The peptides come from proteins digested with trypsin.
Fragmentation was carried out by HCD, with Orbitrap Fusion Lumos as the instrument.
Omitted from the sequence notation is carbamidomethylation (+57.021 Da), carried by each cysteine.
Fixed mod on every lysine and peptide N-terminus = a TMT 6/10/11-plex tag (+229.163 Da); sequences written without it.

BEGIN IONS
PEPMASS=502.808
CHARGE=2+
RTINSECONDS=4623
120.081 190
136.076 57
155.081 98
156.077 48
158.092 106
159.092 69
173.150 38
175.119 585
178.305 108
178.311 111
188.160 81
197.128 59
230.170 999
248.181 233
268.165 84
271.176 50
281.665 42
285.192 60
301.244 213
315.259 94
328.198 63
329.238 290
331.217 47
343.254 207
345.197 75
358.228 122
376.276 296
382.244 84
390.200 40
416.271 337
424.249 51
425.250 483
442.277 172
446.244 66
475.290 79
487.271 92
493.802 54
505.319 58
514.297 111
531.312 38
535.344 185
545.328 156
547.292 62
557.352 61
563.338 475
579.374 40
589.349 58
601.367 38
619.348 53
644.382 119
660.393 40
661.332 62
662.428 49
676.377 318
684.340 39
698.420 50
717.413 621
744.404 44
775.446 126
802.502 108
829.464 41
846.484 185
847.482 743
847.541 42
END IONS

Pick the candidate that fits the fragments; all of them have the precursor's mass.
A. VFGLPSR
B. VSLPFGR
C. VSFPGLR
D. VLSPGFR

Option C: VSFPGLR. Matching b and y ions: 3 for A, 5 for B, 9 for C and 3 for D.

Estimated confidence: 0.98
Peak assignments:
mz,ion
175.119,y1
442.277,y4
589.349,y5
676.377,y6
329.238,b1
416.271,b2
563.338,b3
660.393,b4
717.413,b5
158.092,y1-NH3
271.176,y2-NH3
328.198,y3-NH3
425.250,y4-NH3
545.328,b3-H2O
301.244,a1
535.344,a3
493.802,parent-H2O^2
155.081,int(PG)
268.165,int(PGL)
120.081,immonium F
230.170,whole tag